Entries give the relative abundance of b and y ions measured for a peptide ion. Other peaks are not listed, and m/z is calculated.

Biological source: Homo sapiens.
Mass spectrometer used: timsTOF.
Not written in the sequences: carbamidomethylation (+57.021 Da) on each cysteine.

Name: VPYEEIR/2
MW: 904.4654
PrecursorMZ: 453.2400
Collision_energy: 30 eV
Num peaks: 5
288.203 40 y2
417.246 29 y3
546.288 90 y4
709.352 82 y5
806.404 100 y6

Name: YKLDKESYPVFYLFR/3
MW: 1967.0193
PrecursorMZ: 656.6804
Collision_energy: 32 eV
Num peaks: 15
405.250 53 b3
435.271 75 y3
471.266 75 y7^2+
520.277 31 b4
562.785 74 b9^2+
598.335 100 y4
612.319 20 b10^2+
745.403 74 y5
838.938 65 y13^2+
844.472 31 y6
864.446 50 b7
902.985 85 y14^2+
941.524 58 y7
1027.510 38 b8
1223.631 39 b10

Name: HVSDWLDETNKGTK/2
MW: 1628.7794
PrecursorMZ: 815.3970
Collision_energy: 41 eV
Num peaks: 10
237.135 100 b2
439.194 67 b4
738.357 29 b6
777.410 56 y7
853.384 59 b7
892.437 35 y8
1005.521 81 y9
1325.612 64 b11
1393.659 67 y12
1492.728 71 y13

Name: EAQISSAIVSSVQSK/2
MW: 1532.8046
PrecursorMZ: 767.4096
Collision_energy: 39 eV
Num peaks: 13
329.146 92 b3
461.272 90 y4
548.304 36 y5
635.336 70 y6
687.331 18 b7
734.404 57 y7
800.415 100 b8
847.488 50 y8
899.483 51 b9
918.525 81 y9
1005.557 82 y10
1092.589 56 y11
1205.674 24 y12

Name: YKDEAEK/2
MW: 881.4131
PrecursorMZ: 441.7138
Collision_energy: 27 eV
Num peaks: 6
276.155 23 y2
292.166 26 b2
407.193 26 b3
591.262 100 y5
607.272 18 b5
719.357 17 y6

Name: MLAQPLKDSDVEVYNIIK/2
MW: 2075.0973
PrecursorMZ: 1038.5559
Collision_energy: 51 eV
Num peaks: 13
245.132 81 b2
260.197 94 y2
316.169 100 b3
373.281 60 y3
444.228 83 b4
541.280 58 b5
650.387 40 y5
878.498 35 y7
1092.594 61 y9
1179.626 27 y10
1198.614 11 b11
1426.725 14 b13
1632.884 24 y14

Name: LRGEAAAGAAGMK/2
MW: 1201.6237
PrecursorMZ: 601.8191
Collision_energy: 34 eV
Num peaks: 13
270.192 100 b2
406.212 58 y4
456.257 67 b4
534.270 45 y6
669.368 40 b7
726.389 77 b8
747.382 69 y9
797.426 45 b9
868.464 29 b10
876.424 34 y10
925.485 45 b11
933.446 19 y11
1056.526 62 b12